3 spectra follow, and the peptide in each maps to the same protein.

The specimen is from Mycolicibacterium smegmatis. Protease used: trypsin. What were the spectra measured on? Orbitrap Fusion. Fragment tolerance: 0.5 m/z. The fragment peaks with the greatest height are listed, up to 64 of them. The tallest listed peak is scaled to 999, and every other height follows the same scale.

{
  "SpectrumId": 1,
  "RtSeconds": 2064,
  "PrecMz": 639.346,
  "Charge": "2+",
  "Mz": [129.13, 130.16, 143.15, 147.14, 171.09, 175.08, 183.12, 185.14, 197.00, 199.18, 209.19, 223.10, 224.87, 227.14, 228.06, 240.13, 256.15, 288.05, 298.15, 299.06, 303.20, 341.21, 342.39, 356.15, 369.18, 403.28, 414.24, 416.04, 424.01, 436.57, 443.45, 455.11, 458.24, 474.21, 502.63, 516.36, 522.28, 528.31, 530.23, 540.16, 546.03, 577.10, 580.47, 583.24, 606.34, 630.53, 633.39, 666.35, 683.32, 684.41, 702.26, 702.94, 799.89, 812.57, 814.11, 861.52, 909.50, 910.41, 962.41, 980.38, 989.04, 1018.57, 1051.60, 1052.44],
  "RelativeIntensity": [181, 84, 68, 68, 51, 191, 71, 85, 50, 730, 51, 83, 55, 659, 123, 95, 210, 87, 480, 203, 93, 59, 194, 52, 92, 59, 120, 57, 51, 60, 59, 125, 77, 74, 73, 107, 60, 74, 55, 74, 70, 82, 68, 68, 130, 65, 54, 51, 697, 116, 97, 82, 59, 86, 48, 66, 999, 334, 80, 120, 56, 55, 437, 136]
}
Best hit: LIAAPEPQPGER
P(correct): 0.99
Ion assignments: y1 175.08, a2 199.18, b2-18 209.19, b2 227.14, b3 298.15, a4 341.21, y6(2+) 342.39, b4 369.18, y8(2+) 455.11, y4 458.24, y6-17 666.35, y6 683.32, y6 iso1 684.41, y8 909.50, y8 iso1 910.41, y9-18 962.41, y9 980.38, y10 1051.60, y10 iso1 1052.44

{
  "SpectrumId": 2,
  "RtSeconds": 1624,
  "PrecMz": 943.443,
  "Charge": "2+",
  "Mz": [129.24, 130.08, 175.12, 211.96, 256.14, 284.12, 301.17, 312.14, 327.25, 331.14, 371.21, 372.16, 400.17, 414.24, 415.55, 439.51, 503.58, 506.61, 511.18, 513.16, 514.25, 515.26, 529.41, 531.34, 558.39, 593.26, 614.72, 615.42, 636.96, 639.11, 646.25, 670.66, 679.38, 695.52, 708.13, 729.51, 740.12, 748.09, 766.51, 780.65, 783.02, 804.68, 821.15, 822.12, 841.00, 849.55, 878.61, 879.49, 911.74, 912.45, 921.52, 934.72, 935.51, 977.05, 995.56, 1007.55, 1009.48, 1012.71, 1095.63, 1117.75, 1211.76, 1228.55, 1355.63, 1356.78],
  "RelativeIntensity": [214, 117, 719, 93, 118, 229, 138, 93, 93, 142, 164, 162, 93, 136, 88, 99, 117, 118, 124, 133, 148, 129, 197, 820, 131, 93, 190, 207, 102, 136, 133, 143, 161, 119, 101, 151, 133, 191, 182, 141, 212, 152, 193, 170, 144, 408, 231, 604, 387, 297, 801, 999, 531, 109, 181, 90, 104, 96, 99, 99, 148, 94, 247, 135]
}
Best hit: TSGPWESEQTHDSLRR
P(correct): 0.99
Ion assignments: y1 175.12, y2 331.14, b5-18 511.18, y4-17 514.25, b5 529.41, y4 531.34, y10(2+) 614.72, y5 646.25, y11(2+) 679.38, y13(2+) 821.15, y14(2+) 849.55, precursor-18(2+) 934.72, y8-17 995.56, y8 1012.71, y10 1228.55, b12 1355.63, b12 iso1 1356.78

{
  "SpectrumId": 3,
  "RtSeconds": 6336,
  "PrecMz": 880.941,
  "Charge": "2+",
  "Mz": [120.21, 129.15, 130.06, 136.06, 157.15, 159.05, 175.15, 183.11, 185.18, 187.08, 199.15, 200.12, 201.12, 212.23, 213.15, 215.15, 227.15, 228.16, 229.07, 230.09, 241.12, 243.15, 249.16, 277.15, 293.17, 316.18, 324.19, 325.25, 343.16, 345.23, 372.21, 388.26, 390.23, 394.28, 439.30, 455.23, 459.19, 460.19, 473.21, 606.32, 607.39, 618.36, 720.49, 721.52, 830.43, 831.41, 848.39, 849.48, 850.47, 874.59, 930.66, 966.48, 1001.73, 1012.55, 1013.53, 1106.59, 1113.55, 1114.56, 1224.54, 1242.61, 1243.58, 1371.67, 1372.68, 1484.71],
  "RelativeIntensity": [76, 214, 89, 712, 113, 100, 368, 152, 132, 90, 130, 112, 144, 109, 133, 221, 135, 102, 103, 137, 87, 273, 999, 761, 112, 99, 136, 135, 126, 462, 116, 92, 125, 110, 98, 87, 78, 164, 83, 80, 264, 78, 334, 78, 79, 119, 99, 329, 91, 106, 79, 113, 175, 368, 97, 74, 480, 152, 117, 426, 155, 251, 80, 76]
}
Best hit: YLLEETYELFDAVR
P(correct): 0.99
Ion assignments: immonium F 120.21, y1-18 157.15, y1 175.15, a2 249.16, b2 277.15, y3 345.23, b3-18 372.21, b3 390.23, y4 460.19, y5 607.39, y6 720.49, y7-18 831.41, y7 849.48, y7 iso1 850.47, y8 1012.55, y8 iso1 1013.53, y9 1113.55, y9 iso1 1114.56, y10 1242.61, y10 iso1 1243.58, y11 1371.67, y11 iso1 1372.68, y12 1484.71

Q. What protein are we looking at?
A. Nucleoside triphosphate pyrophosphohydrolase (mazG, A0R3C4).

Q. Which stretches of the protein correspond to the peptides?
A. LIAAPEPQPGER (75-86), TSGPWESEQTHDSLRR (99-114), YLLEETYELFDAVR (115-128).

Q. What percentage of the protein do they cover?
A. 42 of its 324 residues (13%).